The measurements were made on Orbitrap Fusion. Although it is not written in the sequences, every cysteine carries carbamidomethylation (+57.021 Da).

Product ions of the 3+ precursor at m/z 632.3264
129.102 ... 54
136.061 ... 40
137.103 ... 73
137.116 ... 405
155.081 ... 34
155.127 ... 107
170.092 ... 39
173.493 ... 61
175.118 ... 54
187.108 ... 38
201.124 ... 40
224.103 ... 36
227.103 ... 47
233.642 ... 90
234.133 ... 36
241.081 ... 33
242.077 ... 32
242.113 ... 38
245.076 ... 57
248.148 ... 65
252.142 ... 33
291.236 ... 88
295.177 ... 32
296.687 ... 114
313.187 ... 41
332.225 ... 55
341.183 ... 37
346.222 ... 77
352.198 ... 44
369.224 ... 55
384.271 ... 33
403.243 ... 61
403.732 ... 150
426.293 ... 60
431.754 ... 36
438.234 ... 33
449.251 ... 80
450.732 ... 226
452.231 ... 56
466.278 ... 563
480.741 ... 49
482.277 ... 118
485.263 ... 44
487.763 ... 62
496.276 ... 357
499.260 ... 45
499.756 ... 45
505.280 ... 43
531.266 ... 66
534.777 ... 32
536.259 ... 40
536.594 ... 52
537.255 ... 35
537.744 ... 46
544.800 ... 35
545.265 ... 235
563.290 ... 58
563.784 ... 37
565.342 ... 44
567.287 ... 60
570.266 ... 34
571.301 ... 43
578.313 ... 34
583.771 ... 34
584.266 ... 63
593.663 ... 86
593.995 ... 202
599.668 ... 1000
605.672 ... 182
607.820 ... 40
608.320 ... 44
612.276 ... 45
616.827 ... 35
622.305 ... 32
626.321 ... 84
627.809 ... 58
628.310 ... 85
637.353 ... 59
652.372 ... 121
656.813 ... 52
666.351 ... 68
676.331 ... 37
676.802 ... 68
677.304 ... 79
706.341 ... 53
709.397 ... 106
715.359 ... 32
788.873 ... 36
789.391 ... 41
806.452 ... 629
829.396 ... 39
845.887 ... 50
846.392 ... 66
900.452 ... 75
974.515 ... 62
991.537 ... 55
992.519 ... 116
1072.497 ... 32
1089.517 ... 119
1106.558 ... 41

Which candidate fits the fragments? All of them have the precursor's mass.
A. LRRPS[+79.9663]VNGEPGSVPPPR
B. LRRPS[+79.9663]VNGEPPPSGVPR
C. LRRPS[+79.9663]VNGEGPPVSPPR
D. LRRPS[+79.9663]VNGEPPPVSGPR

Candidate A.

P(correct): 99%
Ion assignments: PG internal 155.08, y(1) 175.12, SV internal 187.11, PGS-H2O internal 224.10, EP internal 227.10, y(4)++ 233.64, PGS internal 242.11, b(5)-H3PO4++ 296.69, PGSV internal 341.18, b(6)-H3PO4++ 346.22, y(3)-NH3 352.20, y(3) 369.22, b(7)-H3PO4++ 403.24, y(8)++ 403.73, b(3) 426.29, b(8)-H3PO4++ 431.75, PGSVP internal 438.23, y(4)-NH3 449.25, b(7)++ 452.23, y(4) 466.28, b(8)++ 480.74, y(10)-H2O++ 487.76, b(9)-H3PO4++ 496.28, b(9)-H2O++ 536.26, b(10)-H3PO4++ 544.80, b(9)++ 545.27, y(5) 565.34, prec-H3PO4+++ 599.67, b(12)-H3PO4++ 616.83, b(11)++ 622.31, prec-H2O+++ 626.32, y(6) 652.37, b(12)-H2O++ 656.81, b(13)-H2O++ 706.34, y(7) 709.40, b(13)++ 715.36, y(8) 806.45, y(10)-H2O 974.52, b(9)-H3PO4 991.54, y(10) 992.52, b(9)-NH3 1072.50, b(9) 1089.52, y(11) 1106.56